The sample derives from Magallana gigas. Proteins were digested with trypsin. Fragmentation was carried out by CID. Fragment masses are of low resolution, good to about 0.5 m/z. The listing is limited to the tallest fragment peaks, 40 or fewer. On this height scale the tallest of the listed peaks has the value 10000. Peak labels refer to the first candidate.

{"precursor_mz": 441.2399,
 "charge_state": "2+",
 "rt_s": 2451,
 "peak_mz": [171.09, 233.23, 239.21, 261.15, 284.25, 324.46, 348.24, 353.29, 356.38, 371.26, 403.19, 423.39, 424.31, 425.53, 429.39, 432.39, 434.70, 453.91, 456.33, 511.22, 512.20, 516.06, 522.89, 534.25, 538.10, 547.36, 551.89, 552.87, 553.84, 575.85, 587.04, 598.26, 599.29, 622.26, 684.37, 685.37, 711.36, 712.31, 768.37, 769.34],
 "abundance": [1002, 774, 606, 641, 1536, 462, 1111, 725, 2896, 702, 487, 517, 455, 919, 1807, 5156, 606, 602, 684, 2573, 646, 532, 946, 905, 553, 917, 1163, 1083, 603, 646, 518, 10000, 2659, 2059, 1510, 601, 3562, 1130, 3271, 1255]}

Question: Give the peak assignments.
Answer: 261.15: y2, 348.24: y3, 511.22: y4, 598.26: y5, 711.36: y6, 356.38: y6^2, 768.37: y7, 171.09: b2, 284.25: b3, 371.26: b4, 534.25: b5, 353.29: b4-18, 432.39: parent-18^2, 512.20: y4 M+1, 599.29: y5 M+1, 712.31: y6 M+1, 769.34: y7 M+1

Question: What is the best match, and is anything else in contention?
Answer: {"LGISYSNK": "99%"}

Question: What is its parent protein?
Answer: Amine oxidase domain-containing protein (A0A8W8NMS1), residues 316 to 323; the same sequence is also encoded elsewhere (other genes: 2).

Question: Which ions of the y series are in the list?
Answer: y2, y3, y4, y5, y6 and y7.

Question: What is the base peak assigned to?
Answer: That's y5 at m/z 598.26, in other words the last 5 residues (SYSNK), charge 1+.